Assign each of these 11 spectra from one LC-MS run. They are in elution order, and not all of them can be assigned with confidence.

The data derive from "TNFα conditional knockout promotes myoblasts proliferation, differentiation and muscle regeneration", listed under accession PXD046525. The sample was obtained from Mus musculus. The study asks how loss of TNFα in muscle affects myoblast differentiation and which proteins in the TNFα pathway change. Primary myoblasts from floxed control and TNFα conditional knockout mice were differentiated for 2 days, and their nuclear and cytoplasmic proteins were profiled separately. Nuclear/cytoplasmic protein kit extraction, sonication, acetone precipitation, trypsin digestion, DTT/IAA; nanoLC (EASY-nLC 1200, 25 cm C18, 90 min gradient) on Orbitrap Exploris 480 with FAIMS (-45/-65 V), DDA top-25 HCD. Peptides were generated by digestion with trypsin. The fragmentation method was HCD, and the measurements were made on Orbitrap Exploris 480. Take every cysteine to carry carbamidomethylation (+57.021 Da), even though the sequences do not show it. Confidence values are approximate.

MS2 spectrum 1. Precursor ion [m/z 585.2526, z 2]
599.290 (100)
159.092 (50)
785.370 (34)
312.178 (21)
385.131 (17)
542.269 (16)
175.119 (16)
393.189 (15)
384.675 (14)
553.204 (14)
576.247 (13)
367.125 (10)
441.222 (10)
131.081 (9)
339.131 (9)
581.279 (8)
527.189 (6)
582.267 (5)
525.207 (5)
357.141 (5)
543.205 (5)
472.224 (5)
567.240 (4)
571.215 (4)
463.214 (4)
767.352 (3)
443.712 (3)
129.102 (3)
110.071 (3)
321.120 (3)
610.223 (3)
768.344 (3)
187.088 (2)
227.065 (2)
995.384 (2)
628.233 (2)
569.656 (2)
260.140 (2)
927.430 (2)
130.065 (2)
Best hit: ED(-h2o)GTWGTEHR [0.50]; alternatively E(-h2o)DGTWGTEHR [0.40]; alternatively something else [0.10]
Too few site-determining ions to place the modification firmly.
Measured neutral mass: 1168.491 Da
Identified fragments, taking the likeliest candidate: 110.071 is Imm-H, 159.092 is Imm-W, 175.119 is y1+, 227.065 is b2+, 312.178 is y2+, 367.125 is b4-H2O+, 384.675 is y6-NH3++, 393.189 is y6++, 441.222 is y3+, 443.712 is y7++, 463.214 is y8-H2O++, 472.224 is y8++, 542.269 is y4+, 553.204 is b5-H2O+, 571.215 is b5+, 576.247 is precursor-H2O++, 581.279 is y5-H2O+, 582.267 is y5-NH3+, 599.290 is y5+, 610.223 is b6-H2O+, 628.233 is b6+, 767.352 is y6-H2O+, 768.344 is y6-NH3+, 785.370 is y6+, 995.384 is b9+

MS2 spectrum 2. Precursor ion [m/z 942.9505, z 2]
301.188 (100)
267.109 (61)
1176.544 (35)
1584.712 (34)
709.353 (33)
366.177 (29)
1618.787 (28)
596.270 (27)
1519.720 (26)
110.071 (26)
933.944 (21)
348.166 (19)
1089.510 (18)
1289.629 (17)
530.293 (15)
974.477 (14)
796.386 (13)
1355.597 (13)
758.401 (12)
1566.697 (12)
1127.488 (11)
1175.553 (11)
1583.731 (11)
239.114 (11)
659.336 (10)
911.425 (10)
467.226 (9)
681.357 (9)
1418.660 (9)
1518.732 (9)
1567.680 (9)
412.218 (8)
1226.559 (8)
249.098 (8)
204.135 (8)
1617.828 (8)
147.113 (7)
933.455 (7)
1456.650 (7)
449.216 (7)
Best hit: HEVTEISN(deam)TDVETQPGK [0.99]
Measured neutral mass: 1883.886 Da
Identified fragments: 110.071 is Imm-H, 147.113 is y1+, 204.135 is y2+, 239.114 is a2+, 249.098 is b2-H2O+, 267.109 is b2+, 301.188 is y3+, 348.166 is b3-H2O+, 366.177 is b3+, 412.218 is y4-NH3+, 449.216 is b4-H2O+, 467.226 is b4+, 530.293 is y5+, 596.270 is b5+, 659.336 is y6+, 681.357 is a6+, 709.353 is b6+, 758.401 is y7+, 796.386 is b7+, 933.944 is precursor-H2O++, 974.477 is y9+, 1089.510 is y10+, 1127.488 is b10+, 1176.544 is y11+, 1226.559 is b11+, 1289.629 is y12+, 1355.597 is b12+, 1418.660 is y13+, 1456.650 is b13+, 1519.720 is y14+, 1566.697 is b14-H2O+, 1567.680 is b14-NH3+, 1584.712 is b14+, 1618.787 is y15+

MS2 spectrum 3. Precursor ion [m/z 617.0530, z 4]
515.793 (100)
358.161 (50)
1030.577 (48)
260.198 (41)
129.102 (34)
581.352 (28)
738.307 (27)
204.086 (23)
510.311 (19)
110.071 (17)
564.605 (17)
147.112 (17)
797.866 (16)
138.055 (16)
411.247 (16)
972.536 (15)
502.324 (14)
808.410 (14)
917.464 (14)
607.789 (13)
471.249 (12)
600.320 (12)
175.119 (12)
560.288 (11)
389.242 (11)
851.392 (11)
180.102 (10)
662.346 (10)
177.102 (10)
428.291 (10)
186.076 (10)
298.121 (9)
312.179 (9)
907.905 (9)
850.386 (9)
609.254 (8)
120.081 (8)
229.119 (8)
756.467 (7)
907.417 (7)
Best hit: HEVDQELTDGFKN(deam)GQNAAVVHR [0.90]
Measured neutral mass: 2464.183 Da
Identified fragments: 110.071 is Imm-H, 120.081 is Imm-F, 175.119 is y1+, 312.179 is y2+, 411.247 is y3+, 510.311 is y4+, 581.352 is y5+, 738.307 is b6+, 850.386 is b15++, 851.392 is b7+, 907.417 is b16++

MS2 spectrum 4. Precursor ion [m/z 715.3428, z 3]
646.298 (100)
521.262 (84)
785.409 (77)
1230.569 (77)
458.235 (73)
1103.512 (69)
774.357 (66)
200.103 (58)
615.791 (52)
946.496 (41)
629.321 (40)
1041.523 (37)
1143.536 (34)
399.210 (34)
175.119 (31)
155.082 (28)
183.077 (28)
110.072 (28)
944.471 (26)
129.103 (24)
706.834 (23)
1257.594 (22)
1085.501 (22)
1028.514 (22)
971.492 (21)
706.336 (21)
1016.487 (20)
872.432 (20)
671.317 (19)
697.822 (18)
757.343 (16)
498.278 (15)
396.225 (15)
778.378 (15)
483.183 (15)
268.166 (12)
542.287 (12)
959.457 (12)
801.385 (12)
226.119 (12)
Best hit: GPAGPPGPP(ox)GASGSPGLQGMPGER [0.35]; alternatively GPAGPP(ox)GPPGASGSPGLQGMPGER [0.35]; alternatively something else [0.30]
Too few site-determining ions to place the modification firmly.
Measured neutral mass: 2143.007 Da
Identified fragments, taking the likeliest candidate: 155.082 is b2+, 175.119 is y1+, 226.119 is b3+, 268.166 is int. PGL, 396.225 is int. PGLQ, 458.235 is y4+, 521.262 is y10++, 646.298 is y6+, 774.357 is y7+, 801.385 is b10+, 872.432 is b11+, 944.471 is y9+, 959.457 is b12+, 1016.487 is b13+, 1041.523 is y10+, 1085.501 is b14-H2O+, 1103.512 is b14+, 1257.594 is b16+

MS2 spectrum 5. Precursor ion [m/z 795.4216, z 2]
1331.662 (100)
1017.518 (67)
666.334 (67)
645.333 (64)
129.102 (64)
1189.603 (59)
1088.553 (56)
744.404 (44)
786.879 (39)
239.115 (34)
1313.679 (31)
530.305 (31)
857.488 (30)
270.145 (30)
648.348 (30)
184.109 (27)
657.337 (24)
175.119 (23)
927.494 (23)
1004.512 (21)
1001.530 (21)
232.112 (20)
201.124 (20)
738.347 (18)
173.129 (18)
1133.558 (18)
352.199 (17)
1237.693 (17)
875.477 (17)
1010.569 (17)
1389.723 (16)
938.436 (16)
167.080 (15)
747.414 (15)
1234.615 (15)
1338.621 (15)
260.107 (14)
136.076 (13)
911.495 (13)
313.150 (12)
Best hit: VTSLTACLVN(deam)QNLR [0.98]
Measured neutral mass: 1588.829 Da
Identified fragments: 173.129 is a2+, 175.119 is y1+, 201.124 is b2+, 270.145 is b3-H2O+, 530.305 is y4+, 645.333 is y5+, 744.404 is y6+, 857.488 is y7+, 927.494 is b9-H2O+, 1017.518 is y8+, 1088.553 is y9+, 1189.603 is y10+, 1389.723 is y12+

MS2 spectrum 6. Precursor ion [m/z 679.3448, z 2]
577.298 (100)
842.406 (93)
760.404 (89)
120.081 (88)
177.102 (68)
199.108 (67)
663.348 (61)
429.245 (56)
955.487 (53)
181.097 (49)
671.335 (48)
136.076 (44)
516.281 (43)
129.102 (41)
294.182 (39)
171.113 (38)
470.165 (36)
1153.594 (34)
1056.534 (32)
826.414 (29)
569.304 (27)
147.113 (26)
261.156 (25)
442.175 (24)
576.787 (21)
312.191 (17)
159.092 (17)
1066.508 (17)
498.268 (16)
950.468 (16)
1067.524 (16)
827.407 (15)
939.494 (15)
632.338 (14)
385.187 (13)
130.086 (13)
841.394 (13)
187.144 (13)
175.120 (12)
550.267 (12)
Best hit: unidentified
Measured neutral mass: 1356.675 Da

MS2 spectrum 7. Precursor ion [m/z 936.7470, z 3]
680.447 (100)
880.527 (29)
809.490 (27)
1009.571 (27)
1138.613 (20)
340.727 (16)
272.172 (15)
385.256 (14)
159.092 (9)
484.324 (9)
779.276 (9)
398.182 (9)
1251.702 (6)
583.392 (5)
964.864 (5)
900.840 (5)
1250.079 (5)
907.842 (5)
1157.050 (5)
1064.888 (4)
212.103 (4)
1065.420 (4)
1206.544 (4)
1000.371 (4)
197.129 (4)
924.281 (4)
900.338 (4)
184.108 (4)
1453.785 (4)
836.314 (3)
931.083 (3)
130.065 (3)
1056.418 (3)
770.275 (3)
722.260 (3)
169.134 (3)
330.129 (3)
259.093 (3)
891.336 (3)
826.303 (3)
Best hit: NPWS(ph)DDESKSESDLEEAEPVVIPR [0.70]; alternatively NPWSDDESKS(ph)ESDLEEAEPVVIPR [0.10]; alternatively NPWSDDES(ph)KSESDLEEAEPVVIPR [0.10]; alternatively NPWSDDESKSES(ph)DLEEAEPVVIPR [0.05]
Too few site-determining ions to place the modification firmly.
Measured neutral mass: 2807.219 Da
Identified fragments, taking the likeliest candidate: 159.092 is Imm-W, 169.134 is int. PV-CO, 184.108 is a2+, 197.129 is int. PV, 212.103 is b2+, 259.093 is int. EE, 272.172 is y2+, 330.129 is int. EEA, 340.727 is y6++, 385.256 is y3+, 398.182 is b3+, 484.324 is y4+, 583.392 is y5+, 680.447 is y6+, 770.275 is b13-H2O++, 779.276 is b13++, 809.490 is y7+, 826.303 is b7-H3PO4+, 880.527 is y8+, 891.336 is b15-H2O++, 900.338 is b15++, 900.840 is b15++ isotope, 924.281 is b7+, 931.083 is precursor-NH3+++, 964.864 is b16++, 1000.371 is b17++, 1009.571 is y9+, 1064.888 is b18++, 1138.613 is y10+, 1157.050 is y21-H3PO4++, 1250.079 is y22-H3PO4++, 1251.702 is y11+

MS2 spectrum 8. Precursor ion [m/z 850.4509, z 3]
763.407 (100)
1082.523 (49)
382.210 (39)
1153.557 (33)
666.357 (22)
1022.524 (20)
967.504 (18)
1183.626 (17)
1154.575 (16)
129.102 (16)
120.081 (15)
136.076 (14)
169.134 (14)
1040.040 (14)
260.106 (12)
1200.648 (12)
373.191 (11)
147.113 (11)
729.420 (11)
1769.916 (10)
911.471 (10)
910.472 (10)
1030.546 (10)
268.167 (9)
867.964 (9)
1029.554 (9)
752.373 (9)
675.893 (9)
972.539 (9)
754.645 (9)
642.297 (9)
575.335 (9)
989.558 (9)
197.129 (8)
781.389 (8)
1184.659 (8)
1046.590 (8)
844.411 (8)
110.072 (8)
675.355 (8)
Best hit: QMLVPHGLLGPGPVAN(deam)GFPPGGPGGPK [0.90]
Measured neutral mass: 2548.331 Da
Identified fragments: 110.072 is Imm-H, 120.081 is Imm-F, 129.102 is y1-H2O+, 147.113 is y1+, 169.134 is int. VP-CO, 197.129 is int. VP, 260.106 is b2+, 268.167 is int. LGP, 373.191 is b3+, 382.210 is y9++, 666.357 is y8+, 675.355 is y15++, 752.373 is y17++, 763.407 is y9+, 910.472 is y10+, 911.471 is y10+ isotope, 967.504 is y11+, 972.539 is b9-NH3+, 989.558 is b9+, 1029.554 is b10-NH3+, 1046.590 is b10+, 1082.523 is y12+, 1153.557 is y13+, 1183.626 is b12-NH3+, 1200.648 is b12+, 1769.916 is b18-NH3+

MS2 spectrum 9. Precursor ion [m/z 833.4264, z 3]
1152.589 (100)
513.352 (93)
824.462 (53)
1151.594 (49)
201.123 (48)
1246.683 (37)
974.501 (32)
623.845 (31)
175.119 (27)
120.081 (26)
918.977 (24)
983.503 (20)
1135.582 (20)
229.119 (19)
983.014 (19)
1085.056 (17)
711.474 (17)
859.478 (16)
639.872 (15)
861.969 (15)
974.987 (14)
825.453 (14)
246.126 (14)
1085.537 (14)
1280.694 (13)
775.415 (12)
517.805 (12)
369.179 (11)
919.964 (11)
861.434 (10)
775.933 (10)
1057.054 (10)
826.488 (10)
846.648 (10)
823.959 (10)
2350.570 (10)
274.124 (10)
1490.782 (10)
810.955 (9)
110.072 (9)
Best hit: DITGFQDSFQIPDHAN(deam)GPLVVVK [0.85]; alternatively something else [0.15]
Measured neutral mass: 2497.257 Da
Identified fragments: 110.072 is Imm-H, 120.081 is Imm-F, 201.123 is a2+, 229.119 is b2+, 369.179 is b4-H2O+, 517.805 is y10++, 623.845 is y12++, 711.474 is y7+, 918.977 is y17++, 974.501 is y18-NH3++, 983.014 is y18++, 1085.056 is y20++, 1135.582 is y21++, 1246.683 is y12+

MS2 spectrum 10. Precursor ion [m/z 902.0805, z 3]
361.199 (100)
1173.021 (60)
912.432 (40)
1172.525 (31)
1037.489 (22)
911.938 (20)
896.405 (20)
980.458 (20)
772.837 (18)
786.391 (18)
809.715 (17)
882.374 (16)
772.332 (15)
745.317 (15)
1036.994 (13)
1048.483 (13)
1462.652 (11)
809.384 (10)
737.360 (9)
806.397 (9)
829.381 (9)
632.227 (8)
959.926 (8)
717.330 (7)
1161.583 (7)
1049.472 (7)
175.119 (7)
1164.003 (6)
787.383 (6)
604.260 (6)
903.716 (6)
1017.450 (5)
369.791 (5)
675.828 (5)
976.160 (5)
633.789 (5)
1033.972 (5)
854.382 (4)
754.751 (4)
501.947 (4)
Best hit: YDTDHLHPDLWQIFDNPVDWR with a sodium ion in place of a proton (+21.982 Da) (unlocalised) [0.40]; alternatively something else [0.60]
Measured neutral mass: 2703.220 Da
Identified fragments: 175.119 is y1+, 361.199 is y2+, 632.227 is b5+, 745.317 is b6+, 772.332 is b12++, 772.837 is b12++ isotope, 786.391 is y6+, 809.384 is y19+++, 809.715 is y19+++ isotope, 854.382 is a7+, 882.374 is b7+, 896.405 is precursor-NH3+++, 911.938 is y14++, 912.432 is y14++ isotope, 959.926 is b15++, 980.458 is y15++, 1036.994 is y16++, 1037.489 is y16++ isotope, 1048.483 is y8+, 1161.583 is y9+, 1164.003 is b19-NH3++, 1172.525 is b19++, 1173.021 is b19++ isotope

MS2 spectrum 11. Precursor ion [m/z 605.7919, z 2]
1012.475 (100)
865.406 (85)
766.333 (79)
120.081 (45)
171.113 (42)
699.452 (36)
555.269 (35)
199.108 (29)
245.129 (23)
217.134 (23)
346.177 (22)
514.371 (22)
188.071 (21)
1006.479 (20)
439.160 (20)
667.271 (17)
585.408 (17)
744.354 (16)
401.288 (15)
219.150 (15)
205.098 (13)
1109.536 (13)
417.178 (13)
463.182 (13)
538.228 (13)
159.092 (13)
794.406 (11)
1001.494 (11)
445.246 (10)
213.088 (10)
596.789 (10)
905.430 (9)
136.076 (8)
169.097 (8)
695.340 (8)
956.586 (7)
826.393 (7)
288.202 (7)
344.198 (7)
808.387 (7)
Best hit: TPFVVEVPDW and a sodium ion in place of a proton (+21.982 Da), position not fixed by the fragments [0.90]
Measured neutral mass: 1209.569 Da
Identified fragments: 120.081 is Imm-F, 159.092 is Imm-W, 171.113 is a2+, 199.108 is b2+, 205.098 is y1+, 217.134 is int. PF-CO, 245.129 is int. PF, 344.198 is int. PFV, 346.177 is b3+, 439.160 is y3+, 445.246 is b4+, 463.182 is int. EVPD(na), 538.228 is y4+, 596.789 is precursor-H2O++, 667.271 is y5+, 766.333 is y6+, 865.406 is y7+, 1006.479 is b9+, 1012.475 is y8+, 1109.536 is y9+